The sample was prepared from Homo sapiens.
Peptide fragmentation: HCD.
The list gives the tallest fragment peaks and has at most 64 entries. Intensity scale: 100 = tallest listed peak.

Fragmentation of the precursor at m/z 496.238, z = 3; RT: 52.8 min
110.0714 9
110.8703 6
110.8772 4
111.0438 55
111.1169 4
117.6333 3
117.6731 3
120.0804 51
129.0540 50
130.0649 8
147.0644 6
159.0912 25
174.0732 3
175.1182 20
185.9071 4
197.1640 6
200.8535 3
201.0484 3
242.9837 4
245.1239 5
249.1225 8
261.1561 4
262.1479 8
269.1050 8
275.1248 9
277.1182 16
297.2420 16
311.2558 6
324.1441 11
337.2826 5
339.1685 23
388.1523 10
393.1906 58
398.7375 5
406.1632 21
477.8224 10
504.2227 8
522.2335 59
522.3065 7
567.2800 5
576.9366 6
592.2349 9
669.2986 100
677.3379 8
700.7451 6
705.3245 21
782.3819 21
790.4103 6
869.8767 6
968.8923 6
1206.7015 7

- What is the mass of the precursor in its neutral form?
  First m/z − 1.00728, then × 3: 1485.692 Da.

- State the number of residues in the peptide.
  11 residues.

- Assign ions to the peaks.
  669.2986,y5
522.2335,y4
393.1906,y3
120.0804,imm. F
159.0912,imm. W
782.3819,y6
406.1632,b3
705.3245,b5
175.1182,y1
277.1182,FE internal
324.1441,HW internal
388.1523,b3-H2O
275.1248,HH internal
110.0714,imm. H
504.2227,y4-H2O
269.1050,b2
262.1479,y2
249.1225,FE-CO internal
245.1239,y2-NH3
261.1561,LF internal

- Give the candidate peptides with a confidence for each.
    MHHWLLFEMSR, confident

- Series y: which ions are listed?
  y1, y2, y3, y4, y5 and y6.

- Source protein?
  HLA class II histocompatibility antigen gamma chain (CD74, P04233), residues 185 to 195.

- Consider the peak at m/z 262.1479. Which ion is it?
  m/z 262.1479 = y2; the last 2 residues (SR), charge 1+.

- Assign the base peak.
  It is y5 at m/z 669.2986: the last 5 residues (FEMSR), charge 1+.